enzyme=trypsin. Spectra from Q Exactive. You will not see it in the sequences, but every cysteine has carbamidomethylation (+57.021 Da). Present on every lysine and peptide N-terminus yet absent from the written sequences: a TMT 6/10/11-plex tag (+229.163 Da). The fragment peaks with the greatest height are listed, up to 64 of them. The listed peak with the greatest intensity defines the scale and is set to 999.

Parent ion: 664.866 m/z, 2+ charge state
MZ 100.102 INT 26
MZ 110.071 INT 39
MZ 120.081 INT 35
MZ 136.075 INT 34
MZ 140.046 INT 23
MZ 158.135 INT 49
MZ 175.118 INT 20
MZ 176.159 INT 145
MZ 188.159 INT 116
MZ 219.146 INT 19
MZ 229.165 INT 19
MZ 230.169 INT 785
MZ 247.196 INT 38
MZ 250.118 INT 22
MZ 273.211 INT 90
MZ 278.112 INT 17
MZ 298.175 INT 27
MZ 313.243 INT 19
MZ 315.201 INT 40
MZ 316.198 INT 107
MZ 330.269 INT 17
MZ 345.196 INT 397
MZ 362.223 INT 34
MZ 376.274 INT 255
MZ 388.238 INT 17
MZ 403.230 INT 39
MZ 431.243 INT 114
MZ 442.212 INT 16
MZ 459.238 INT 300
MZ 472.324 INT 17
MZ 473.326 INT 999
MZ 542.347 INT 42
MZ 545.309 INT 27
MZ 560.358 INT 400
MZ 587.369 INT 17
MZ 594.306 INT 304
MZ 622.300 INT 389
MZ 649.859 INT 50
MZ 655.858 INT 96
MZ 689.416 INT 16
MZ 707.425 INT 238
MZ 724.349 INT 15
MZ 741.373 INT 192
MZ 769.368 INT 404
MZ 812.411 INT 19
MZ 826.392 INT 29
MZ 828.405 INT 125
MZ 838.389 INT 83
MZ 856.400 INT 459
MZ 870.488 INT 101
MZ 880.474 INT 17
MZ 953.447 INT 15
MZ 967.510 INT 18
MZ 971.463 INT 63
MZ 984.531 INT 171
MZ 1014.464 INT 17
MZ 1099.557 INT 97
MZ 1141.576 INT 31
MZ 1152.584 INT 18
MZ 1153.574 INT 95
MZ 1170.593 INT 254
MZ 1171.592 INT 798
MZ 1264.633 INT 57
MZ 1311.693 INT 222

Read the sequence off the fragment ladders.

The precursor at m/z 664.866, charge 2+, has a neutral mass of 1327.717 Da.

y series (read from the C-terminus; start 19.018, water plus a proton):
y1 376.274: +357.256 = K(+229.16)
y2 473.326: +97.052 = P
y3 560.358: +87.032 = S
y4 707.425: +147.067 = F
y5 870.488: +163.063 = Y
y6 984.531: +114.043 = N
The whole peptide (MH+) lies 344.19 above the last y ion, matching D with the terminal +229.16

The b ions, taken from the N-terminus, build up from a proton (1.007):
b1 345.196: +344.189 = D with the terminal +229.16
b2 459.238: +114.042 = N
b3 622.300: +163.062 = Y
b4 769.368: +147.068 = F
b5 856.400: +87.032 = S
b6 953.447: +97.047 = P
Mass difference, last b ion to MH+ minus H2O: 357.27 = K(+229.16)

DNYFSPK matches; calculated mass 1327.718 Da.

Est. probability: 0.99
Peak assignments: 376.274 is y1; 473.326 is y2; 560.358 is y3; 707.425 is y4; 870.488 is y5; 984.531 is y6; 345.196 is b1; 459.238 is b2; 622.300 is b3; 769.368 is b4; 856.400 is b5; 953.447 is b6; 542.347 is y3-H2O; 689.416 is y4-H2O; 967.510 is y6-NH3; 442.212 is b2-NH3; 838.389 is b5-H2O; 431.243 is a2; 594.306 is a3; 741.373 is a4; 828.405 is a5; 655.858 is precursor-H2O++; 250.118 is NY-CO internal; 278.112 is NY internal; 120.081 is F immonium; 136.075 is Y immonium; 230.169 is tag ion